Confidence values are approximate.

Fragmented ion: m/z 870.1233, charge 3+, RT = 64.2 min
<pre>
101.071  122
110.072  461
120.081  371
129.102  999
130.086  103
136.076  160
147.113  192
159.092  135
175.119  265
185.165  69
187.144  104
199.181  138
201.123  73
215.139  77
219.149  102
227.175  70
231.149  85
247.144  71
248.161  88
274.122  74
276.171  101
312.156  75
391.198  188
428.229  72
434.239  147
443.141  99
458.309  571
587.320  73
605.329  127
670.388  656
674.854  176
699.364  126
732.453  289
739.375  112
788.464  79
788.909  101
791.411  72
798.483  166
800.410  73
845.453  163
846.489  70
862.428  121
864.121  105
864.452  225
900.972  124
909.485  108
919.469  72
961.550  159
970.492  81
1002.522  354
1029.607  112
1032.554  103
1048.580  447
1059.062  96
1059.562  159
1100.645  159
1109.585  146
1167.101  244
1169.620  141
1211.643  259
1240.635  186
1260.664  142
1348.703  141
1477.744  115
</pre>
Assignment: KFDTLWQLVEHYSYKPDGLLR [0.99]
Modifications: none
Elemental formula: C123H182N30O33
Bond coverage: 17 of 20
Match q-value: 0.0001
From protein: Tyrosine-protein kinase SYK (Syk, P48025)
Stretches of unproven order: P16-D17, G18-L20
Peaks accounted for:
- imm. Q, 101.071
- imm. H, 110.072
- imm. F, 120.081
- imm. Y, 136.076
- imm. W, 159.092
- y1, 175.119
- int TL-CO, 187.144
- int LL-CO, 199.181
- int TL, 215.139
- int LL, 227.175
- b2, 276.171
- b3, 391.198
- int LWQ, 428.229
- y4, 458.309
- b5-H2O, 587.320
- b5, 605.329
- y6, 670.388
- y11++, 674.854
- b11++, 699.364
- y12++, 739.375
- y13++, 788.909
- b6, 791.411
- y7, 798.483
- y14++, 845.453
- p-H2O+++, 864.121
- p-NH3+++, 864.452
- y15-NH3++, 900.972
- y15++, 909.485
- b7, 919.469
- y8, 961.550
- y16++, 1002.522
- b8, 1032.554
- y9, 1048.580
- y17++, 1059.062
- y17++ M+1, 1059.562
- y18++, 1109.585
- y19++, 1167.101
- y10, 1211.643
- y20++, 1240.635
- b10, 1260.664
- y11, 1348.703
- y12, 1477.744

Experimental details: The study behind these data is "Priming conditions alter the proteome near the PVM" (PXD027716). Material from Mus musculus was analysed. Sample details: strain: T. gondii ME49 expressing GFP and luciferase; material: bone marrow-derived dendritic cells; treatment: Toxoplasma gondii infection; time: 2 h post-infection. Peptides were generated by digestion with trypsin. Fragmentation by HCD; spectra measured on Q Exactive HF.